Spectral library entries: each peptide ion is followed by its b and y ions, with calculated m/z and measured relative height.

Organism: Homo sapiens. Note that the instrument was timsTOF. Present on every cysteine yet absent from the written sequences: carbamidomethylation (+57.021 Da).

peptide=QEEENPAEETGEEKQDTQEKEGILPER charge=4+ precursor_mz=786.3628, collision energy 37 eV
387.15  68 [b3]
401.21  35 [y3]
471.27  100 [y8^2+]
514.30  64 [y4]
516.19  43 [b4]
627.38  61 [y5]
630.24  67 [b5]
650.35  69 [y11^2+]
684.40  7 [y6]
771.89  19 [y13^2+]
798.33  50 [b7]
813.45  63 [y7]
927.37  15 [b8]
941.54  38 [y8]
993.49  55 [y17^2+]
1044.02  57 [y18^2+]
1056.41  7 [b9]
1108.54  44 [y19^2+]
1173.06  40 [y20^2+]
1257.10  43 [y22^2+]

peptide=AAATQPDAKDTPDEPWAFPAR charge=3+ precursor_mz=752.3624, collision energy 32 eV
315.17  27 [b4]
343.21  44 [y3]
422.73  59 [y7^2+]
443.22  100 [b5]
490.28  29 [y4]
535.76  40 [b11^2+]
540.28  37 [b6]
561.31  48 [y5]
584.29  27 [b12^2+]
593.29  50 [y10^2+]
706.32  30 [b14^2+]
726.34  19 [b8]
747.39  24 [y6]
765.37  37 [y13^2+]
800.89  43 [y14^2+]
844.45  66 [y7]
858.40  34 [y15^2+]
883.41  46 [b17^2+]
906.93  90 [y16^2+]
969.46  24 [b10]
970.96  15 [y17^2+]
973.49  47 [y8]
1057.00  51 [y19^2+]
1070.51  24 [b11]
1185.57  31 [y10]
1282.59  36 [b13]
1401.64  11 [y12]
1411.63  38 [b14]

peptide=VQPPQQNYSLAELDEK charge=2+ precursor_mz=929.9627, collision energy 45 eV
228.13  100 [b2]
504.27  76 [y4]
678.36  92 [b6]
955.46  68 [b8]
1181.57  77 [y10]
1437.69  98 [y12]

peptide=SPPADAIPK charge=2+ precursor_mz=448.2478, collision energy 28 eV
244.17  56 [y2]
353.18  78 [b4]
428.29  63 [y4]
468.21  55 [b5]
543.31  46 [y5]
614.35  65 [y6]
652.33  28 [b7]
711.40  100 [y7]

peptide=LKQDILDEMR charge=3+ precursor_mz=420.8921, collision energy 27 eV
306.16  86 [y2]
370.24  42 [b3]
435.20  61 [y3]
485.27  100 [b4]
550.23  81 [y4]
598.36  39 [b5]
663.31  32 [y5]
891.42  7 [y7]
1019.48  96 [y8]